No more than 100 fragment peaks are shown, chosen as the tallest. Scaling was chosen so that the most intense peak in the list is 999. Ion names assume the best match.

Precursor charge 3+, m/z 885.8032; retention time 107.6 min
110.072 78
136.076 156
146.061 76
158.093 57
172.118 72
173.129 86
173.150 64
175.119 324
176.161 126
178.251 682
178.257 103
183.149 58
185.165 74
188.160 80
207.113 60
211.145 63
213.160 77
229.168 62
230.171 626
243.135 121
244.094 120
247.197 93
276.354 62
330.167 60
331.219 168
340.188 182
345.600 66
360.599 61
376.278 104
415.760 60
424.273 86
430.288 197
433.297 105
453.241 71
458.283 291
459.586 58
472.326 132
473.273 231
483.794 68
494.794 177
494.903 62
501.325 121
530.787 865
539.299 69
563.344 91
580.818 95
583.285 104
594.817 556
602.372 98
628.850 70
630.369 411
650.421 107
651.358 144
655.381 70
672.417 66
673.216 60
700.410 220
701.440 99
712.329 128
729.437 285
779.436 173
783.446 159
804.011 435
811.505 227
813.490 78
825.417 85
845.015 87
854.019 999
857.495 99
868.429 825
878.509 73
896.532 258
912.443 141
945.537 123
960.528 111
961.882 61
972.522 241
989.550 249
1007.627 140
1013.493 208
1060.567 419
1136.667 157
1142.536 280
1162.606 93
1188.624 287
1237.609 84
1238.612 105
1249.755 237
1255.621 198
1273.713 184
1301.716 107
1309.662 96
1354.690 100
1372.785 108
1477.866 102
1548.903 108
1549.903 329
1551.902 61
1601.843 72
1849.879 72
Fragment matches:
136.076  imm(Y)
158.093  y1-NH3+
175.119  y1+
230.171  whole tag
330.167  internal SLE
415.760  b5++
473.273  b6++
530.787  b7++
583.285  y5+
594.817  b8++
650.421  b4-NH3+
651.358  b9++
712.329  y6+
813.490  b5-NH3+
825.417  y7+
912.443  y8+
945.537  b6+
1013.493  y9+
1060.567  b7+
1142.536  y10+
1188.624  b8+
1237.609  y11-H2O+
1238.612  y11-H2O+ M+1
1255.621  y11+
1273.713  a9+
1301.716  b9+
1354.690  y12+
Peptide: (tmt)-RPALYDDQLVIETSLESFSSR (almost certain)
Monoisotopic mass: 2654.3755 Da | Precursor mass error: +4.6 ppm | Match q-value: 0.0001 | Source protein: Thioesterase superfamily protein (Dhaf_2748, B8FWG2) | Taxon: Desulfitobacterium hafniense | Order taken from the database: R1-Y5, S17-S20

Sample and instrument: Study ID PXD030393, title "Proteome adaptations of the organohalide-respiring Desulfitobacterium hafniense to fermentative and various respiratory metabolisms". Sample source (organism): Desulfitobacterium hafniense DCB-2. Experimental condition: strain: DCB-2; material: cells; extract: OFF-Gel peptide fraction; fraction: 01. Protein cleavage by trypsin. Instrument: Orbitrap Fusion Lumos (fragmentation by HCD).